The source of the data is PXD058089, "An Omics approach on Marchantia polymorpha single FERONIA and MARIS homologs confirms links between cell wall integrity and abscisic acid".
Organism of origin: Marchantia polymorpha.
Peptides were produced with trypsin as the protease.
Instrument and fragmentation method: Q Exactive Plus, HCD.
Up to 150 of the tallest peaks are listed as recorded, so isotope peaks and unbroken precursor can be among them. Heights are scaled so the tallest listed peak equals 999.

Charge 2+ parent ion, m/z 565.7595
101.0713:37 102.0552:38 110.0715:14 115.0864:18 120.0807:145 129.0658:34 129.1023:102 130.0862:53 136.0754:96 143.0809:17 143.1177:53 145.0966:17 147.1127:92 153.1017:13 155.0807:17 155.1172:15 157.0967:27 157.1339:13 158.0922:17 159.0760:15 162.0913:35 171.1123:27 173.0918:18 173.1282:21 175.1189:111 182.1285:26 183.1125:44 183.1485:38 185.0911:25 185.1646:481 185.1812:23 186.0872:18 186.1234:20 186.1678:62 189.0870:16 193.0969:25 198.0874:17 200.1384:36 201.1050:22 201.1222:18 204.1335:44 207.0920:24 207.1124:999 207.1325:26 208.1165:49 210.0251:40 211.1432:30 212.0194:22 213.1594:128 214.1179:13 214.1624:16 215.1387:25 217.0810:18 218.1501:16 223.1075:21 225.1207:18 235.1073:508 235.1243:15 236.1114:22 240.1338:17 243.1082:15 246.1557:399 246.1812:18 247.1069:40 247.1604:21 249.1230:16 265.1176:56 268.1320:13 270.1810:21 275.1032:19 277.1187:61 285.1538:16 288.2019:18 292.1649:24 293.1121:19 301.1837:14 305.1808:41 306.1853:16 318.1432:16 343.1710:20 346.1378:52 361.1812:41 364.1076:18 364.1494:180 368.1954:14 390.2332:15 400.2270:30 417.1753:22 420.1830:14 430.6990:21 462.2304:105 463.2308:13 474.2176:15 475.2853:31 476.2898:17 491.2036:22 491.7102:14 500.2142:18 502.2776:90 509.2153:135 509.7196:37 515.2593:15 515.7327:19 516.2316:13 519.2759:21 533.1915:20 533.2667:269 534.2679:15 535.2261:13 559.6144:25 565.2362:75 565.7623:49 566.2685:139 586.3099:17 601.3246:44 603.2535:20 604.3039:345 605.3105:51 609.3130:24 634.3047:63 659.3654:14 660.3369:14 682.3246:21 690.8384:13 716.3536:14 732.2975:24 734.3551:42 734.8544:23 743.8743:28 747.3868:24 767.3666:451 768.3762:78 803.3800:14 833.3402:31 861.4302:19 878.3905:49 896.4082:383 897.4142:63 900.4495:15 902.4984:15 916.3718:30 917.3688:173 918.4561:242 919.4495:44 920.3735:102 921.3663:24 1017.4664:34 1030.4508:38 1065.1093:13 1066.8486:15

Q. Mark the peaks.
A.
y_1 +R: 175.1189
y_2 +A: 246.1557
y_3 +D: 361.1812
y_4 +T: 462.2304
y_5 +A: 533.2667
y_6 +A: 604.3039
y_7 +Y: 767.3666
y_8 +E: 896.4082
b_2 +SF: 235.1073
b_3 +E: 364.1494
y_1-17: 158.0922
y_3-18: 343.1710
y_5-18: 515.2593
y_8-18: 878.3905
b_3-18: 346.1378
a_2: 207.1124
precursor^2: 565.7623
AA-28 internal: 115.0864
AA internal: 143.0809
AT-28 internal: 145.0966
AT-18 internal: 155.0807
AT internal: 173.0918
TD-28 internal: 189.0870
TD internal: 217.0810
FE-28 internal: 249.1230
EY-28 internal: 265.1176
EY-18 internal: 275.1032
FE internal: 277.1187
EY internal: 293.1121
immonium E: 102.0552
immonium F: 120.0807
immonium Y: 136.0754
a_2 isotope: 208.1165
b_2 isotope: 236.1114
y_2 isotope: 247.1604
y_4 isotope: 463.2308
y_5 isotope: 534.2679
y_6 isotope: 605.3105
y_7 isotope: 768.3762
y_8 isotope: 897.4142

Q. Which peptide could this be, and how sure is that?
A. SFEYAATDAR - 0.99

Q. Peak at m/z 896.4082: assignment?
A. m/z 896.4082 represents y_8, namely the last 8 residues (EYAATDAR), charge 1+.

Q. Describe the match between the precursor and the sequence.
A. Calculation gives m/z 565.7593, hence an error of +0.4 ppm.

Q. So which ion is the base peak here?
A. The peak at m/z 207.1124 belongs to a_2, i.e. the first 2 residues (SF), charge 1+, minus CO.